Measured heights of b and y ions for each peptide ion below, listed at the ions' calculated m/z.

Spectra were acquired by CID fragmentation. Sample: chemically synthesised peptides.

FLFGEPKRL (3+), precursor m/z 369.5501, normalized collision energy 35
257.179	60	y4++
261.160	110	b2
350.211	30	y6++
423.745	999	y7++
480.287	80	y8++

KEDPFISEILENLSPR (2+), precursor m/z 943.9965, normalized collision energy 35
272.172	20	y2
359.204	70	y3
373.172	270	b3
472.288	40	y4
473.729	30	b8++
586.331	230	y5
586.814	40	b10++
617.293	30	b5
715.373	200	y6
730.377	170	b6
757.914	30	y13++
808.414	200	b14++
817.409	50	b7
828.457	290	y7
879.949	20	y15++
1059.536	80	b9
1070.584	190	y9
1157.616	909	y10
1172.620	70	b10
1270.700	190	y11
1301.662	100	b11
1415.705	20	b12
1417.769	50	y12
1514.821	999	y13
1528.789	50	b13
1615.821	50	b14
1629.848	110	y14
1758.891	50	y15

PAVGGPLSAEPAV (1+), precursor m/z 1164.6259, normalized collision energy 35
592.345	90	b7
679.377	70	b8
750.414	100	b9
783.425	40	y8
840.446	30	y9
879.457	999	b10
897.468	50	y10
976.510	30	b11
996.536	40	y11
1047.547	150	b12

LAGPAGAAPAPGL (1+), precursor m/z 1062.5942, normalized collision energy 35
410.240	10	b5
454.266	150	y5
467.261	20	b6
525.303	180	y6
538.298	70	b7
596.340	20	y7
609.336	569	b8
653.362	30	y8
706.388	80	b9
777.425	999	b10
821.452	130	y10
874.478	40	b11
878.473	509	y11
931.500	90	b12
949.510	30	y12

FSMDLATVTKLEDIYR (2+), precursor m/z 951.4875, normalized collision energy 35
338.182	40	y2
451.266	350	y3
481.175	80	b4
519.285	30	y8++
547.781	20	b10++
566.293	220	y4
568.819	30	y9++
594.259	30	b5
604.323	30	b11++
619.343	60	y10++
654.862	70	y11++
665.296	80	b6
668.844	10	b12++
695.336	200	y5
711.404	420	y12++
726.358	30	b13++
766.344	70	b7
768.917	100	y13++
782.900	20	b14++
808.420	500	y6
834.437	210	y14++
864.432	30	b15++
865.412	120	b8
877.953	150	y15++
936.515	460	y7
966.460	30	b9
1037.563	999	y8
1094.555	50	b10
1136.631	390	y9
1207.639	100	b11
1237.679	609	y10
1308.716	539	y11
1336.682	110	b12
1421.800	100	y12
1451.709	340	b13
1536.827	30	y13
1564.793	20	b14
1667.867	20	y14
1727.856	40	b15

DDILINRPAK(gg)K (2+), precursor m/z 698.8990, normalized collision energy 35
231.061	10	b2
344.145	290	b3
389.251	70	y2
414.246	40	y6++
457.229	180	b4
460.288	20	y3
470.788	110	y7++
504.777	10	b9++
527.330	280	y8++
557.341	240	y4
570.313	120	b5
583.872	999	y9++
625.846	30	b10++
641.385	480	y10++
713.442	100	y5
827.485	440	y6
840.457	230	b7
940.569	410	y7
1008.547	80	b9
1053.653	110	y8
1250.685	100	b10

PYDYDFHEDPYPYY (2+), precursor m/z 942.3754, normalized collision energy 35
345.145	30	y2
376.150	60	b3
442.197	519	y3
539.214	20	b4
605.261	40	y4
640.249	50	b10++
654.241	100	b5
702.313	240	y5
721.780	90	b11++
770.307	100	b12++
801.309	40	b6
817.340	60	y6
851.838	340	b13++
1067.411	150	b8
1083.442	100	y8
1182.438	539	b9
1230.510	110	y9
1279.490	30	b10
1345.537	60	y10
1442.554	999	b11
1508.600	40	y11
1623.627	60	y12

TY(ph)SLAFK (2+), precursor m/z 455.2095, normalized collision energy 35
147.113	80	y1
294.181	250	y2
345.085	559	b2
365.218	300	y3
432.117	130	b3
478.302	80	y4
545.201	80	b4
565.334	999	y5
616.238	90	b5
763.306	40	b6
808.364	180	y6

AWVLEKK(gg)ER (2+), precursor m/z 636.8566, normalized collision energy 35
258.124	859	b2
304.162	110	y2
337.701	50	y4++
357.192	440	b3
402.222	50	y5++
458.764	300	y6++
470.276	100	b4
508.298	919	y7++
546.299	669	y3
599.319	140	b5
601.338	190	y8++
674.394	859	y4
727.414	20	b6
803.437	859	y5
916.521	999	y6
969.552	50	b7
1015.589	370	y7
1098.594	90	b8

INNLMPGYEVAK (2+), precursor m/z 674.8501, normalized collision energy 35
228.134	40	b2
342.177	100	b3
446.261	20	y4
455.261	130	b4
561.287	20	y10++
586.302	400	b5
618.308	30	y11++
666.346	140	y6
763.398	999	y7
894.439	440	y8
903.439	20	b8
1007.523	70	y9
1121.566	90	y10
1131.550	10	b10
1202.587	10	b11